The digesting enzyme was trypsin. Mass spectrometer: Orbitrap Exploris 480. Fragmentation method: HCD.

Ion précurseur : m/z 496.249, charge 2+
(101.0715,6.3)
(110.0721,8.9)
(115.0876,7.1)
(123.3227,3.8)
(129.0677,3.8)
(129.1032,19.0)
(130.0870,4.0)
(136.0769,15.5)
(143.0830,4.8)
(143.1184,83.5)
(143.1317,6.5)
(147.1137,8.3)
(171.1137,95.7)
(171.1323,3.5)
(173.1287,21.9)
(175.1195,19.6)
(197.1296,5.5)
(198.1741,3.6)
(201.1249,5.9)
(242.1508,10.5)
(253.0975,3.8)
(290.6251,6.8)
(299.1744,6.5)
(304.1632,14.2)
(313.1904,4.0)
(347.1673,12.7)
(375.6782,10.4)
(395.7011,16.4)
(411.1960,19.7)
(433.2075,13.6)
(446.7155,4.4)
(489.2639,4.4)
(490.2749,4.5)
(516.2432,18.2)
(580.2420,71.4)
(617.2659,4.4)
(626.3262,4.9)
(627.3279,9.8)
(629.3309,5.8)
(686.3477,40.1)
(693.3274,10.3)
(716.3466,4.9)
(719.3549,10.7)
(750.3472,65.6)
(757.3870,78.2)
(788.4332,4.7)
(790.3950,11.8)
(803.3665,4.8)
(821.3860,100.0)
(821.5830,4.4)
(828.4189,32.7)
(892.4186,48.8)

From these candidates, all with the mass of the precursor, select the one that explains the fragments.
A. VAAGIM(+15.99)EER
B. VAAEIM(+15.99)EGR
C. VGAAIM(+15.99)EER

A; VAAGIM(+15.99)EER.

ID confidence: 99%
Peak annotations:
int. AG-28: 101.0715
int. AA-28: 115.0876
int. AG: 129.0677
int. AA: 143.0830
a2: 143.1184
b2: 171.1137
y1: 175.1195
b3: 242.1508
y4^2: 290.6251
b4: 299.1744
y2: 304.1632
int. AAGI: 313.1904
y5^2: 347.1673
y6^2: 375.6782
y7^2: 411.1960
y3: 433.2075
y8^2: 446.7155
y4-64: 516.2432
y4: 580.2420
y5-64: 629.3309
y6-64: 686.3477
y5: 693.3274
y6: 750.3472
y7-64: 757.3870
y7: 821.3860
y8: 892.4186